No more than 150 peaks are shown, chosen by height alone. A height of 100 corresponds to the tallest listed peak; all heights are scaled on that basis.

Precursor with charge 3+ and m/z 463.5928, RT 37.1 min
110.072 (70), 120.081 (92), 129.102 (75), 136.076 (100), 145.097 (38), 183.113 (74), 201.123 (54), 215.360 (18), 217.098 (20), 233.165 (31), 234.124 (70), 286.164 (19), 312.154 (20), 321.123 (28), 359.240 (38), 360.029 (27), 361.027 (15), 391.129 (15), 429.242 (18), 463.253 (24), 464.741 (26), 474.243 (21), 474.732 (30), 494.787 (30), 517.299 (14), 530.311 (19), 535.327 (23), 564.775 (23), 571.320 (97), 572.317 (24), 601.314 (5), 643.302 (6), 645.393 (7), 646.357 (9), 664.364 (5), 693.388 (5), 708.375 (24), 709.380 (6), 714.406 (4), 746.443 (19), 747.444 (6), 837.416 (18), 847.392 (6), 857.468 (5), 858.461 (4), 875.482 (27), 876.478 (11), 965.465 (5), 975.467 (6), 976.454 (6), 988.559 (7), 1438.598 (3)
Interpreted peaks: 517.299 = y4; 645.393 = y5 +K; 746.443 = y6 +T; 875.482 = y7 +E; 988.559 = y8 +I; 494.787 = y8²⁺; 530.311 = y9²⁺ +A; 129.102 = y1-H2O; 857.468 = y7-H2O; 429.242 = y7-H2O²⁺; 312.154 = b3-H2O; 201.123 = a2; 747.444 = y6 M+1; 876.478 = y7 M+1
Shortlist:
1. EVTAIETKLEQK: 99%
Precursor error: +0.5 ppm; Matched intensity: 23%; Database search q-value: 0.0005; Organism: Mus musculus; Neutral mass: 1387.757 Da; Residues the ladder does not order: E1-T3, L9-K12
Probably mixed in: NFYQEHPDLAR, 3+, precursor 463.89. Ions: 359.240 = y3; 571.320 = y5; 708.375 = y6; 837.416 = y7

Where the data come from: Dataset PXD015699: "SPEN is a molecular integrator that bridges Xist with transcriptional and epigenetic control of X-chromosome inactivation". The sample originates from Mus musculus. Conditions of this sample: material: nuclear extract; extract: GFP-trap immunoprecipitate. Enzymatic digestion was performed using trypsin. Which instrument and fragmentation? Q Exactive HF-X and HCD.